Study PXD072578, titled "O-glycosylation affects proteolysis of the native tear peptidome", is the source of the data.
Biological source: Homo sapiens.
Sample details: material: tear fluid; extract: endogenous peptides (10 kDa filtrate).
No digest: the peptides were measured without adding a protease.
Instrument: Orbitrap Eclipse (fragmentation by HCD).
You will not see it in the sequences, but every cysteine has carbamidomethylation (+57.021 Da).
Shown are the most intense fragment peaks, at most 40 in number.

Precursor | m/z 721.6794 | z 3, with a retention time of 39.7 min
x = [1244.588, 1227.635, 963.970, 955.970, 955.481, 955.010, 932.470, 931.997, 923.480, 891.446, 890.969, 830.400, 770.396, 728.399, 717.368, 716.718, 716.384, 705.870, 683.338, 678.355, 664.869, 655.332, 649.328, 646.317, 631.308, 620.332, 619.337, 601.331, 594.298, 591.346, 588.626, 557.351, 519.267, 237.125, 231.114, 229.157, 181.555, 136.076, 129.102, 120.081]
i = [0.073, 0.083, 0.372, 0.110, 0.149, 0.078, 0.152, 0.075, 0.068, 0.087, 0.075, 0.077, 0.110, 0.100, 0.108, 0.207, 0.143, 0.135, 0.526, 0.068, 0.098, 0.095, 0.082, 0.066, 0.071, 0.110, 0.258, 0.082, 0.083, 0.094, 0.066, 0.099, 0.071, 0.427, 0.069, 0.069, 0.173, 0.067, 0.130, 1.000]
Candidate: KGM(ox)HGGVPGGKQFIENGSEFA (strong, 90%)
Mods: oxidation on M3 | Molecular formula: C94H143N27O30S | Calculated monoisotopic mass: 2162.0215 Da | From protein: Extracellular glycoprotein lacritin (LACRT, Q9GZZ8) | Precursor neutral mass: 2162.016 Da | Residues the ladder does not order: K1-V7, P8-F13, N16-E19, F20-A21
Fragment annotation:
- imm F, 120.08
- y2, 237.13
- b7-64, 619.34
- b13^2, 649.33
- b7, 683.34
- b14^2, 705.87
- b8-64, 716.38
- b15^2, 770.40
- b19^2, 963.97